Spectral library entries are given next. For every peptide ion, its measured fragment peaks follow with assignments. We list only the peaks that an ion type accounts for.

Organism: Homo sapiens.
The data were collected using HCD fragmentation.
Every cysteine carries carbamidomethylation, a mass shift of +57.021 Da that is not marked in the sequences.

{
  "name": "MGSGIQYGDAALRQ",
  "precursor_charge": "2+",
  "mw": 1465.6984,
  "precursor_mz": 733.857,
  "peakList": [[101.072, 118, "Imm-Q"], [104.054, 190, "Imm-M"], [129.066, 87, "y1-H2O"], [136.076, 709, "Imm-Y"], [189.069, 126, "b2"], [258.145, 93, "int. SGI"], [276.101, 100, "b3"], [303.178, 155, "y2"], [315.111, 150, "b4-H2O"], [315.166, 163, "int. GSGI"], [333.123, 183, "b4"], [416.262, 128, "y3"], [418.212, 485, "a5"], [446.207, 119, "b5"], [487.299, 101, "y4"], [502.254, 107, "y9-H2O^2"], [558.337, 381, "y5"], [574.268, 140, "b6"], [673.363, 112, "y6"], [730.384, 785, "y7"], [893.448, 999, "y8"], [1003.493, 108, "y9-H2O"], [1004.484, 227, "y9-NH3"], [1021.507, 939, "y9"], [1134.589, 109, "y10"], [1191.614, 86, "y11"]]
}
Confidence: 0.99

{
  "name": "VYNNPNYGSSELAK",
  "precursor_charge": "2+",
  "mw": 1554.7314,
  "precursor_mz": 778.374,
  "peakList": [[129.103, 214, "y1-H2O"], [130.087, 78, "y1-NH3"], [136.076, 730, "Imm-Y"], [147.113, 204, "y1"], [201.099, 126, "int. NN-CO"], [212.103, 143, "int. NP"], [218.151, 147, "y2"], [229.094, 158, "int. NN"], [235.145, 568, "a2"], [263.140, 347, "b2"], [278.114, 224, "int. YN"], [331.233, 89, "y3"], [377.184, 123, "b3"], [392.160, 82, "int. YNN"], [442.265, 60, "y4-H2O"], [463.231, 45, "a4"], [491.226, 55, "b4"], [524.756, 51, "y10-NH3^2"], [533.265, 198, "y10^2"], [547.314, 89, "y5"], [634.344, 117, "y6"], [691.364, 388, "y7"], [854.427, 280, "y8"], [968.468, 174, "y9"], [1047.516, 45, "y10-H2O"], [1048.496, 86, "y10-NH3"], [1065.524, 999, "y10"], [1179.566, 146, "y11"], [1293.616, 104, "y12"]]
}
Confidence: 0.99

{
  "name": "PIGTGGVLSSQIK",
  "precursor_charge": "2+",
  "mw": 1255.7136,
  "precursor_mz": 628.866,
  "peakList": [[129.103, 52, "y1-H2O"], [130.086, 34, "y1-NH3"], [147.113, 40, "y1"], [173.130, 23, "int. LS-CO"], [183.150, 999, "a2"], [201.124, 33, "int. LS"], [211.145, 232, "b2"], [216.099, 31, "int. SQ"], [260.196, 30, "y2"], [268.166, 44, "b3"], [272.163, 19, "int. IGT"], [303.133, 29, "int. SSQ"], [341.219, 33, "a4"], [351.205, 22, "b4-H2O"], [369.217, 46, "b4"], [475.291, 103, "y4"], [562.324, 215, "y5"], [675.409, 183, "y6"], [831.495, 123, "y8"], [888.522, 193, "y9"], [989.560, 97, "y10"], [1028.577, 131, "y11-H2O"], [1046.590, 671, "y11"], [1159.680, 84, "y12"]]
}
Confidence: 0.99